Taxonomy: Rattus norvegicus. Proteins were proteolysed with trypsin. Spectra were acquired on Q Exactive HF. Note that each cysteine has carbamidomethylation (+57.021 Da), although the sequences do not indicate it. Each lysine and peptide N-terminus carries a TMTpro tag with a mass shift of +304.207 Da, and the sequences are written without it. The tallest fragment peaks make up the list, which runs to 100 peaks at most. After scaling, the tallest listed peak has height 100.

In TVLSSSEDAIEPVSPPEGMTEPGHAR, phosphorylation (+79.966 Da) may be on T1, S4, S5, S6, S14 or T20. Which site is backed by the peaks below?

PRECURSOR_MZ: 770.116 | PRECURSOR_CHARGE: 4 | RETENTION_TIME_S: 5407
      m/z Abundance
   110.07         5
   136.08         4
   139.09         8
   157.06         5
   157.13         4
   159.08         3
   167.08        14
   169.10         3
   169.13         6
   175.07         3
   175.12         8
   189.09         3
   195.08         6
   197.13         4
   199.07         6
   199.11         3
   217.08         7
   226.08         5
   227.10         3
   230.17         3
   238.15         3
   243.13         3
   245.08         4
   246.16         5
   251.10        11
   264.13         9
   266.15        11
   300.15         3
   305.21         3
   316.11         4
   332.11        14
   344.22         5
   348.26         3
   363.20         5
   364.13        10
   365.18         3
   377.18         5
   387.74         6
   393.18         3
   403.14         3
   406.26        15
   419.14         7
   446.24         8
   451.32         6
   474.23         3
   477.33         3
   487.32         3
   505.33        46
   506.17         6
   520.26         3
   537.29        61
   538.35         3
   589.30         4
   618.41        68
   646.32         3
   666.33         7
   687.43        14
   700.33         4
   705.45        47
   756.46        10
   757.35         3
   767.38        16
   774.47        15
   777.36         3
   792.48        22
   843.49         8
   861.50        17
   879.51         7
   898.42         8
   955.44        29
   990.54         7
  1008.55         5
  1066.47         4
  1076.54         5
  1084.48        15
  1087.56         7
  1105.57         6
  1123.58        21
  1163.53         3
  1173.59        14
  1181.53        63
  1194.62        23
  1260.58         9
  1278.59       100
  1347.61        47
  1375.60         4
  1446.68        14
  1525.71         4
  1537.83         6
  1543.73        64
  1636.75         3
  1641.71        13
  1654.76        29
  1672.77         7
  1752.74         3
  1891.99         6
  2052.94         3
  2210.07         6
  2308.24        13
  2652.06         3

S14 is the site: TVLSSSEDAIEPVS(+79.97)PPEGMTEPGHAR. Evidence: y_7 at 767.38, y_9 at 955.44 and y_12 at 1278.59. Fits S14. Does not fit T20. Putting the modification on S14 matches b_8 at 1123.58, b_9 at 1194.62 and y_15 at 1641.71; putting it on S6 does not. S14 fits b_5 at 792.48, b_8 at 1123.58 and b_9 at 1194.62; the alternative, S5, fails to.

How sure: 0.99
Peak annotations: y_1 (175.12), y_2 (246.16), y_5 (537.29), y_6 (666.33), y_7 (767.38), y_8 (898.42), y_9 (955.44), y_10 (1084.48), y_11 (1181.53), y_12 (1278.59), y_15 (1641.71), b_1 (406.26), b_2 (505.33), b_3 (618.41), b_4 (705.45), b_5 (792.48), b_6 (879.51), b_7 (1008.55), b_8 (1123.58), b_9 (1194.62), y_5-17 (520.26), y_10-18 (1066.47), y_11-18 (1163.53), y_12-18 (1260.58), y_13-98 (1347.61), y_14-98 (1446.68), y_15-98 (1543.73), y_16-98 (1672.77), y_16-18 (1752.74), b_2-18 (487.32), b_4-18 (687.43), b_5-18 (774.47), b_6-18 (861.50), b_7-18 (990.54), b_8-18 (1105.57), a_2 (477.33), SS-18 internal (157.06), PV-28 internal (169.13), SS internal (175.07), SE-28 internal (189.09), PV internal (197.13), SE-18 internal (199.07), EP-28 internal (199.11), SE internal (217.08), EP internal (227.10), IE internal (243.13), ED internal (245.08), DAI internal (300.15), EDA internal (316.11), SED internal (332.11), PVS(+79.97) internal (364.13), SEDA internal (403.14), SSED internal (419.14), immonium H (110.07), intact tag (305.21)